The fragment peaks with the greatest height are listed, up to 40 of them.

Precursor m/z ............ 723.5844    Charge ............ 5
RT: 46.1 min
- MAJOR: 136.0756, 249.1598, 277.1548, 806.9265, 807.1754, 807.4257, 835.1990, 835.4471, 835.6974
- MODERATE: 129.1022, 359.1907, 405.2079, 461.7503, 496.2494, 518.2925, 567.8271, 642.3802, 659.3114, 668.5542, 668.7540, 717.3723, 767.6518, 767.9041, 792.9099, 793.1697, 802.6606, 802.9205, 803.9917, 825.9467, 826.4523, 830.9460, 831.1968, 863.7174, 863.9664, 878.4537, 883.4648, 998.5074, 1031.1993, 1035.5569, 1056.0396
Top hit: YLLGTSIARPCISKDMVDLAIREGADAIAHGATGK
Certainty: uncertain
Other possibilities: nothing close
Measured neutral mass: 3612.886 Da
What each peak is:
825.9467  y17²⁺
883.4648  y18²⁺
998.5074  y20²⁺
1056.0396  y21²⁺
277.1548  b2
129.1022  y1-H2O
359.1907  y4-NH3
249.1598  a2
136.0756  Y immonium
826.4523  y17²⁺+i

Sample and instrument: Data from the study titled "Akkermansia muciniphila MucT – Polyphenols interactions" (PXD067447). The biological source of the sample is Akkermansia muciniphila ATCC BAA-835. Conditions of this sample: strain: MucT (ATCC BAA-835); material: cells; medium: basal medium; treatment: vehicle control; time: 12 h. Protease used: trypsin. Fragmentation by HCD; spectra measured on Orbitrap Exploris 480.